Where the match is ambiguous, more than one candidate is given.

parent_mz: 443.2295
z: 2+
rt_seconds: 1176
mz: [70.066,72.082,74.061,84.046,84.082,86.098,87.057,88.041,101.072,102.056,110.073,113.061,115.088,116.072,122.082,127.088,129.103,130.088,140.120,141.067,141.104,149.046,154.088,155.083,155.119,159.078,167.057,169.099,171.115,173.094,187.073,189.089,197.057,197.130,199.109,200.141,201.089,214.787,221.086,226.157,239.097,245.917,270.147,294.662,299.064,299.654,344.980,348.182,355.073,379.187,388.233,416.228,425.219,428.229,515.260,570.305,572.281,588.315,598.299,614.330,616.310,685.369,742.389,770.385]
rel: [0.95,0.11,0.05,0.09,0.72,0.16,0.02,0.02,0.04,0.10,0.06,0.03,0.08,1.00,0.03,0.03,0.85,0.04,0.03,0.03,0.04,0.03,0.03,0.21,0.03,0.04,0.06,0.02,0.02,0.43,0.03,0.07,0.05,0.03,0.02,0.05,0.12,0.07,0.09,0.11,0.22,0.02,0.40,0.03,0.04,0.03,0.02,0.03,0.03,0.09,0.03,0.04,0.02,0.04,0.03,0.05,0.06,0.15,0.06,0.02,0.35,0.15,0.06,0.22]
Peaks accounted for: 116.072 y1 +P, 173.094 y2 +G, 270.147 y3 +P, 614.330 y6 +RST, 685.369 y7 +A, 201.089 b2 +AE, 428.229 b4 +AR, 515.260 b5 +S, 616.310 b6 +T, 770.385 b8 +PG, 155.083 y2-H2O, 598.299 b6-H2O, 299.654 b6-H2O²⁺, 348.182 b7-H2O²⁺, 588.315 a6, 742.389 a8, 171.115 int TP-CO, 189.089 int ST, 199.109 int TP, 416.228 int ARST, 70.066 imm. P, 74.061 imm. T, 84.046 imm. E-H2O, 102.056 imm. E
Best hit: AEARSTPGP (prob. 99%)
Elemental formula: C36H60N12O14
Theoretical neutral mass: 884.4352 Da
Precursor error: +10.4 ppm
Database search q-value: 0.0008
Protein: SCAN domain-containing protein 1 (SCAND1, P57086)
Protein positions: 89-97
Precursor neutral mass: 884.444 Da
Residues whose order the peaks leave open: A1-E2

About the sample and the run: The specimen is from Homo sapiens. Sample details: strain: HAP1; material: cultured cells; extract: HLA class I immunopeptides (W6/32 immunoprecipitation). Enzyme field: none; sample not digested. Spectra were recorded on Q Exactive HF using HCD fragmentation.